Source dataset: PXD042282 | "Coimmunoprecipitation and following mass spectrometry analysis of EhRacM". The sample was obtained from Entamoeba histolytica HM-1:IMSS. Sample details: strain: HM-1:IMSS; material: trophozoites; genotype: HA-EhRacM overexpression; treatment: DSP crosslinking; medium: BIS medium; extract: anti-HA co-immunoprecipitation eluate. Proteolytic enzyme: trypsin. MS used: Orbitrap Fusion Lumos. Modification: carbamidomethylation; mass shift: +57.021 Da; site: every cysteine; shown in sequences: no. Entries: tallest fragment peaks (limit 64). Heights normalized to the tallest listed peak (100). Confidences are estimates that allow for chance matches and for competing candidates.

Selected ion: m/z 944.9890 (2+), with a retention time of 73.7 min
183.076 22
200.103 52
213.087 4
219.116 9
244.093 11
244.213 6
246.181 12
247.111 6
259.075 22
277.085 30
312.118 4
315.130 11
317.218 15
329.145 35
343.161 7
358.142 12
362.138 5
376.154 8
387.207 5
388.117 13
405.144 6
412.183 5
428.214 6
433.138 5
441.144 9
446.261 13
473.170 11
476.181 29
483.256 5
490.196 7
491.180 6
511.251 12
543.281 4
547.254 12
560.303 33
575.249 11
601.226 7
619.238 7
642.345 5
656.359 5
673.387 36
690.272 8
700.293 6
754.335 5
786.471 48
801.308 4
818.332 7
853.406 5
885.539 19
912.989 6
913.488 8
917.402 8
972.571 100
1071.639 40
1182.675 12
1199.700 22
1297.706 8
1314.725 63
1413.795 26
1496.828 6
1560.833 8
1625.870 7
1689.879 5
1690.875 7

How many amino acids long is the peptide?
17 residues.

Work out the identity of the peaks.
y2 +VK = 246.18, y3 +A = 317.22, y4 +E = 446.26, y5 +N = 560.30, y6 +L = 673.39, y7 +L = 786.47, y8 +V = 885.54, y9 +S = 972.57, y10 +V = 1071.64, y11 +Q = 1199.70, y12 +D = 1314.73, y13 +V = 1413.80, y14 +M(ox) = 1560.83, y15 +E = 1689.88, b2 +AQ = 200.10, b3 +E = 329.15, b4 +M(ox) = 476.18, b5 +V = 575.25, b6 +D = 690.27, b7 +Q = 818.33, b8 +V = 917.40, y5-NH3 = 543.28, y6-NH3 = 656.36, y11-NH3 = 1182.68, y12-NH3 = 1297.71, y14-CH4SO = 1496.83, y15-CH4SO = 1625.87, b2-NH3 = 183.08, b3-NH3 = 312.12, b4-CH4SO = 412.18, b5-CH4SO = 511.25, b7-CH4SO = 754.34, b7-NH3 = 801.31, b8-CH4SO = 853.41, a5 = 547.25, precursor-CH4SO²⁺ = 912.99, internal M(ox)V-CO = 219.12, internal DQ = 244.09, internal M(ox)V = 247.11, internal EM(ox)-H2O = 259.08, internal EM(ox) = 277.09, internal NEA = 315.13, internal VDQ = 343.16, internal EM(ox)V-H2O = 358.14, internal M(ox)VD = 362.14, internal EM(ox)V = 376.15, internal QEM(ox) = 405.14, internal LNEA = 428.21, internal M(ox)VDQ = 490.20, internal EM(ox)VD = 491.18, precursor-CH4SO²⁺ isotope = 913.49, y15 isotope = 1690.88

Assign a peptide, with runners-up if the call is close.
AQEM(ox)VDQVSVLLNEAVK [99%]

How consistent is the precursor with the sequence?
m/z (calc) = 944.9879; error = +1.2 ppm.